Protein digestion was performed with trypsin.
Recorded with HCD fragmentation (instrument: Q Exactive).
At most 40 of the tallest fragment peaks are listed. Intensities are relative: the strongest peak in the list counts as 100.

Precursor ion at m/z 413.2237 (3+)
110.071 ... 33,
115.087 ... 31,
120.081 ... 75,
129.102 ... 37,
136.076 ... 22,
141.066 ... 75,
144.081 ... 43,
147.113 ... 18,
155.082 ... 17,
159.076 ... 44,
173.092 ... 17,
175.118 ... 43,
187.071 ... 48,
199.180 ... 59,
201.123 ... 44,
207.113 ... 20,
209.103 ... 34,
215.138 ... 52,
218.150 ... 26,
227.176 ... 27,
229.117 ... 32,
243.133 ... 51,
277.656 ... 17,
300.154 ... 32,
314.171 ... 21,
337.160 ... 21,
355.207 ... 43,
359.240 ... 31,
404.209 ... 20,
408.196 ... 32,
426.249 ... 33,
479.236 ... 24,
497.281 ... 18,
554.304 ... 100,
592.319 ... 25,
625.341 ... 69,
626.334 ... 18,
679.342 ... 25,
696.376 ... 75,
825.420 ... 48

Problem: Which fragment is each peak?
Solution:
554.304  y(6)
696.376  y(8)
625.341  y(7)
199.180  internal LL-CO
215.138  internal LE-CO
243.133  internal LE
825.420  y(9)
187.071  b(2)
201.123  y(2)-NH3
159.076  a(2)
355.207  y(3)
129.102  y(1)-H2O
209.103  internal AH
426.249  y(4)
110.071  imm H
229.117  internal DL
300.154  b(3)
227.176  internal LL
218.150  y(2)
337.160  internal GAAH
314.171  internal LEA
404.209  y(9)-H2O++
147.113  y(1)
497.281  y(5)
277.656  y(6)++

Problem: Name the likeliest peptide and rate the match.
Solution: ADLLEAAGAAHAK (99%)

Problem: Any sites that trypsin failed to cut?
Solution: No, none.